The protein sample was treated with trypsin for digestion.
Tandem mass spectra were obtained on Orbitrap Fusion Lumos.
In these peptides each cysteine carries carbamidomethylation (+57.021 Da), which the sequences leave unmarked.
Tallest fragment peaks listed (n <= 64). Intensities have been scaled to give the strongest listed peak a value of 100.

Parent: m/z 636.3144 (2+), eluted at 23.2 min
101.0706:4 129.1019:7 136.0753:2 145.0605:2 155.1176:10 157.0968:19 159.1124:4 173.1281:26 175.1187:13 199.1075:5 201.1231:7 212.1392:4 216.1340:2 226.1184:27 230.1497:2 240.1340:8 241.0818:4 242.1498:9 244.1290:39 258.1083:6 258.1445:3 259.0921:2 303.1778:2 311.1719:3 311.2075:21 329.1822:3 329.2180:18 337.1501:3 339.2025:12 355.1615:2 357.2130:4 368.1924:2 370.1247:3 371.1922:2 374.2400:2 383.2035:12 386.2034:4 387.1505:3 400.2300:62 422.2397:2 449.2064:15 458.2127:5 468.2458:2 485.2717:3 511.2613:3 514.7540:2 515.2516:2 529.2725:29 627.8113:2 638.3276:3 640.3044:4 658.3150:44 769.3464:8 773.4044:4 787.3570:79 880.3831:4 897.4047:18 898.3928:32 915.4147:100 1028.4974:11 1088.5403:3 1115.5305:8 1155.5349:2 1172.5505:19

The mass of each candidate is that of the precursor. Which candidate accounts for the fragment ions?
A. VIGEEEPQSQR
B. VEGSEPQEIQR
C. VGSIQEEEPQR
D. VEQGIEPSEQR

Answer: C
b and y ions that find a matching peak: 3 for A, 3 for B, 16 for C and 3 for D.

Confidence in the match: 0.99
Peak identities:
ion	m/z
imm. Q	101.07
a2	129.10
internal GS	145.06
b2	157.10
internal SI-CO	173.13
y1	175.12
internal SI	201.12
a3	216.13
b3-H2O	226.12
internal GSI-H2O	240.13
internal EE-H2O	241.08
internal IQ	242.15
b3	244.13
internal QE	258.11
internal GSI	258.14
internal EE	259.09
y2	303.18
internal SIQ-H2O	311.17
internal SIQ	329.18
a4	329.22
internal EPQ-H2O	337.15
b4-H2O	339.20
internal EPQ	355.16
b4	357.21
internal IQE	371.19
y3-NH3	383.20
internal GSIQ	386.20
internal QEE	387.15
y3	400.23
y7-H2O++	449.21
y7++	458.21
b5-NH3	468.25
b5	485.27
y4-H2O	511.26
y8++	514.75
y8++ isotope	515.25
y4	529.27
y5-H2O	640.30
y5	658.32
y6-H2O	769.35
y6	787.36
y7-H2O	897.40
y7-NH3	898.39
y7	915.41
y8	1028.50
y9	1115.53
y10-NH3	1155.53
y10	1172.55